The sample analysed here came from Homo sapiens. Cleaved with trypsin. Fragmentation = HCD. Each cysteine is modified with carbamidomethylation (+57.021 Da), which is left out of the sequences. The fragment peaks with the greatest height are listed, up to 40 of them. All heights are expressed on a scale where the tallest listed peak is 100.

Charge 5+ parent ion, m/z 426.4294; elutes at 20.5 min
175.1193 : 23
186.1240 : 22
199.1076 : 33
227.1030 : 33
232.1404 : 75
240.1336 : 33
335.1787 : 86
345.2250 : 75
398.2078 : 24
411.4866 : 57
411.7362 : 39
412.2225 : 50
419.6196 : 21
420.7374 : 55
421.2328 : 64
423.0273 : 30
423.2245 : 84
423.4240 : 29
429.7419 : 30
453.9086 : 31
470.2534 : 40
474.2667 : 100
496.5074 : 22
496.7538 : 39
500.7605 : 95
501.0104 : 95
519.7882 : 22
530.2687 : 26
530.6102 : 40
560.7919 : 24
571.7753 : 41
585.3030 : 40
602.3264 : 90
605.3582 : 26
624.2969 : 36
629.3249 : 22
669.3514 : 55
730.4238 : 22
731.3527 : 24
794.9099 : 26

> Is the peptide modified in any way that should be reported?
No modification to report.

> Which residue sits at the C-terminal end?
R, arginine.

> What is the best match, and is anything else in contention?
{"KPEGKPDQKFDQKQELGR": 0.99}

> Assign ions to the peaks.
175.1193	y1+
232.1404	y2+
345.2250	y3+
474.2667	y4+
602.3264	y5+
730.4238	y6+
429.7419	y7++
560.7919	y9++
794.9099	y13++
530.2687	y13+++
412.2225	b4+
585.3030	y5-NH3+
420.7374	y7-H2O++
421.2328	y7-NH3++
423.0273	parent-NH3^5
186.1240	internal GK
199.1076	internal PE-CO
227.1030	internal PE
624.2969	internal PEGKPD